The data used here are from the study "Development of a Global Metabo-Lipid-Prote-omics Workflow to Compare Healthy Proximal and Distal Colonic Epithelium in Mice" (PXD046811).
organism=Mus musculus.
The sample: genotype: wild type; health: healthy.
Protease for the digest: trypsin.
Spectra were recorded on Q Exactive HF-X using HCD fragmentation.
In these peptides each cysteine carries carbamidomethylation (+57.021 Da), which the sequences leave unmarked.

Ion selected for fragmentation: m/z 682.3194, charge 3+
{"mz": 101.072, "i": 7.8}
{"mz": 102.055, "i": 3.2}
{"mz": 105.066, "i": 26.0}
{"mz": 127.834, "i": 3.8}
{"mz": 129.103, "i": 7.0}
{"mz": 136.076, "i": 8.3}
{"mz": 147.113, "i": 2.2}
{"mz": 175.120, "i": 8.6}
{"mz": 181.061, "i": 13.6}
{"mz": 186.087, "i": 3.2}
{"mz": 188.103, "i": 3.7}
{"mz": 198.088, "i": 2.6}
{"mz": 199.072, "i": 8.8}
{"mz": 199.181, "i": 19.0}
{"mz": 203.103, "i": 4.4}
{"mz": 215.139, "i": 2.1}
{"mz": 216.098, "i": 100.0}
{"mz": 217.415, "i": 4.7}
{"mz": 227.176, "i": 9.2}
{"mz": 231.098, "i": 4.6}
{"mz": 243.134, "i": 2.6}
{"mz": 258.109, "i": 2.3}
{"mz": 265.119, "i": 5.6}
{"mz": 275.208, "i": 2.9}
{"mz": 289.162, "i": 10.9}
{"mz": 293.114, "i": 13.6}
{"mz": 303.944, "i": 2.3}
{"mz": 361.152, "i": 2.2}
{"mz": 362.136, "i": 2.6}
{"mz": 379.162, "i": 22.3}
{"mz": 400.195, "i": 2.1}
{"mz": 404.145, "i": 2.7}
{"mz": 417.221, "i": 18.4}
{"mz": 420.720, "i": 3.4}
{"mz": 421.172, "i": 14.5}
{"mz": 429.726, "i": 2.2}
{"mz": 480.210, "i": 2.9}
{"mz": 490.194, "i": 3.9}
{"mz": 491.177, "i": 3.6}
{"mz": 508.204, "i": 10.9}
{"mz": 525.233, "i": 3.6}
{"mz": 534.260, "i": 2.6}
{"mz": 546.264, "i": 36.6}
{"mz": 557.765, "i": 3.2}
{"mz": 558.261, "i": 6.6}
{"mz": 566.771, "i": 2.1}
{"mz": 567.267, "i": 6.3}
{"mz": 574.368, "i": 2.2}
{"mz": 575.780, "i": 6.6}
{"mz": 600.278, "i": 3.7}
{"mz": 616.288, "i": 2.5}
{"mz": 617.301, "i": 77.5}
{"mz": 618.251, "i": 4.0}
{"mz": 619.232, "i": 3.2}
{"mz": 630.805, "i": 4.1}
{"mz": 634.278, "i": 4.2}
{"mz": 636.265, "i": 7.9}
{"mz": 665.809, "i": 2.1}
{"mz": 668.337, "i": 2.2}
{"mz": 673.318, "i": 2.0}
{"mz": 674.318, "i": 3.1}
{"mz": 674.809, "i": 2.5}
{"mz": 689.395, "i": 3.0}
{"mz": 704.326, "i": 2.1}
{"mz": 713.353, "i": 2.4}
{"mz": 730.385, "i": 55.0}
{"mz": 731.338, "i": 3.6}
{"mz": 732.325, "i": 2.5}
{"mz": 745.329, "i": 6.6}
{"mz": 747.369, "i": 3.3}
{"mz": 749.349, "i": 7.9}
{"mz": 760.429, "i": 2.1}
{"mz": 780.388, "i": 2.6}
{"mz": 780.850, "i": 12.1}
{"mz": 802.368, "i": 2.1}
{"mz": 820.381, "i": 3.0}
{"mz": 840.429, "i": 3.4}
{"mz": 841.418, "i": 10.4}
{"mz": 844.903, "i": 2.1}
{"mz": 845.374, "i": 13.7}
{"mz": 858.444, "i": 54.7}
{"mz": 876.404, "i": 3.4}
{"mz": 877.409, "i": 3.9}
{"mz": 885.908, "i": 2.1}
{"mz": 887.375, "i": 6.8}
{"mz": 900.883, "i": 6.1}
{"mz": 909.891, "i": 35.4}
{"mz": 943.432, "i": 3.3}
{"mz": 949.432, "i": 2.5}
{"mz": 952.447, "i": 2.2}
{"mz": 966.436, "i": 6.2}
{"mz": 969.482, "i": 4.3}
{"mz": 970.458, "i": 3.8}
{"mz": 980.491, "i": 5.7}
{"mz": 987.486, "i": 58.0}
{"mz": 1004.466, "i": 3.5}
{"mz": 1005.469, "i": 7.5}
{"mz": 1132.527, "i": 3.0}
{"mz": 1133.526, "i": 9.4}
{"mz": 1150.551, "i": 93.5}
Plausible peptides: {"LLEEAEERPEEGGEQSSR": "90%"}
Formula: C82H133N25O36
Monoisotopic mass: 2043.9345 Da
Mass error: +0.9 ppm
Backbone bonds with an ion: 7 of 17
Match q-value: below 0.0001
Taxon: Mus musculus
Residues the ladder does not order: R8-S17
Annotation: 101.072 [immonium Q]; 102.055 [immonium E]; 175.120 [y1+]; 199.181 [a2+]; 227.176 [b2+]; 616.288 [y11++]; 745.329 [y13++]; 780.850 [y14++]; 845.374 [y15++]; 900.883 [y16-H2O++]; 909.891 [y16++]; 966.436 [y17++]